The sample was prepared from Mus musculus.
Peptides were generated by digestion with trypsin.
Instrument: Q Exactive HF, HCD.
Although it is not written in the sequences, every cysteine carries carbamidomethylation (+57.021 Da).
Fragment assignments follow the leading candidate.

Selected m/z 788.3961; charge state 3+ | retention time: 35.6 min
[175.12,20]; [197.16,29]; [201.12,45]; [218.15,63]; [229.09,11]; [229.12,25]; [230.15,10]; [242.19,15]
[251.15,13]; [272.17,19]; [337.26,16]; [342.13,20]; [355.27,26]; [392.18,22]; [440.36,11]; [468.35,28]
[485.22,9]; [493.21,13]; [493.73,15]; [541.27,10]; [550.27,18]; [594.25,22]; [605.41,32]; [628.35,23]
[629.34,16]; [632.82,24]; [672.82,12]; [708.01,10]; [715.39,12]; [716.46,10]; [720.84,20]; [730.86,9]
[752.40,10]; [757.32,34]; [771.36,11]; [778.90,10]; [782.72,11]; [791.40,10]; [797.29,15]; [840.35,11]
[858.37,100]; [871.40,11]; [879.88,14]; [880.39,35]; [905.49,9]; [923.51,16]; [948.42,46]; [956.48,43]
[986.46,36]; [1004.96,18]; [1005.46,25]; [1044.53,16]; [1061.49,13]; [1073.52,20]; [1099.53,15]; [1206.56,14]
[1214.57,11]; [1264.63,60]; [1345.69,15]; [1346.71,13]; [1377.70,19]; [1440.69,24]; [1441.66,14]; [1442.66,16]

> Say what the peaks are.
ion	m/z
y2-NH3+	201.12
y2+	218.15
DI internal	229.12
KT internal	230.15
b2+	242.19
IH internal	251.15
b3-H2O+	337.26
PED internal	342.13
b3+	355.27
a4+	440.36
b4+	468.35
y8-NH3++	485.22
y4+	493.21
y8++	493.73
y9-H2O++	541.27
y9++	550.27
y5+	594.25
b5+	605.41
b11++	632.82
y18+++	708.01
y12++	720.84
y6+	757.32
y13++	771.36
precursor-NH3+++	782.72
y7-H2O+	840.35
y7+	858.37
y15++	879.88
b8-H2O+	905.49
b8+	923.51
y16++	948.42
y8+	986.46
y17++	1004.96
y17++ M+1	1005.46
y18++	1061.49
b18++	1073.52
y9+	1099.53
y10+	1214.57
b11+	1264.63

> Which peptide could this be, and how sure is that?
KLIIHGCTPEDIKTYTCDAK (secure, 99%)